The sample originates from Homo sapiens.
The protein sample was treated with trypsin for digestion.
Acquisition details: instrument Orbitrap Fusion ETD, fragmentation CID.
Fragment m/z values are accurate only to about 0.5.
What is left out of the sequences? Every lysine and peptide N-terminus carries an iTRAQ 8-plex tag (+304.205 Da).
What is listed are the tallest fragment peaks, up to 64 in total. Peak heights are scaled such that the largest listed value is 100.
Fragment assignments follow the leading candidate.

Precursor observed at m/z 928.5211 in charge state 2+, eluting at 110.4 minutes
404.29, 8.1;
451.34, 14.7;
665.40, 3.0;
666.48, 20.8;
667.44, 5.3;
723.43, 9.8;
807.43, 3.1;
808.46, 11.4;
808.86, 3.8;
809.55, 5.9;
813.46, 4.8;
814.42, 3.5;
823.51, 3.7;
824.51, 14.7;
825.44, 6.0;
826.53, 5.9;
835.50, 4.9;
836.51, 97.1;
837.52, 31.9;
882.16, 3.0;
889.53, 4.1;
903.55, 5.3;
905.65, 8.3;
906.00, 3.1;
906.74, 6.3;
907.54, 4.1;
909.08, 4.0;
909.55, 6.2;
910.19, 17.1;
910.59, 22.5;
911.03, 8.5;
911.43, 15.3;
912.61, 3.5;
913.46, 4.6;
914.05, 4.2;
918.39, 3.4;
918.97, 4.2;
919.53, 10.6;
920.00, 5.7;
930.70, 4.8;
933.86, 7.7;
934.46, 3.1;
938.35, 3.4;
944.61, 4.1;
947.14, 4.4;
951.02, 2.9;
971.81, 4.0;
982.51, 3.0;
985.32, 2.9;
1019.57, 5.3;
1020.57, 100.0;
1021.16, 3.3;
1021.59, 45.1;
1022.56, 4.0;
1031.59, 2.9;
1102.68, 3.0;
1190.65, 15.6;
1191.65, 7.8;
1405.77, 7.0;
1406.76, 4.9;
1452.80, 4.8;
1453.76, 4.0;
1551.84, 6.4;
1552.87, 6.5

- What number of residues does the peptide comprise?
  It contains 11 residues.

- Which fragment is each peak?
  {"451.34": "y1 +K", "826.53": "y4 +PYD", "1020.57": "y6 +PP", "1190.65": "y8 +GI", "1452.80": "y10 +FD", "404.29": "b1 +V", "666.48": "b3 +FD", "723.43": "b4 +G", "836.51": "b5 +I", "1405.77": "b10", "808.46": "y4-H2O or a5", "905.65": "a6 or y5-H2O", "919.53": "parent-H2O^2", "667.44": "b3 isotope", "837.52": "b5 isotope", "1191.65": "y8 isotope", "1406.76": "b10 isotope", "1453.76": "y10 isotope"}

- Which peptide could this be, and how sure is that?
  VFDGIPPPYDK
Conf.: 0.99

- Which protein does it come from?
  Large ribosomal subunit protein uL13 (RPL13A, P40429), residues 104 to 114 (not unique: other genes encoding it, 1).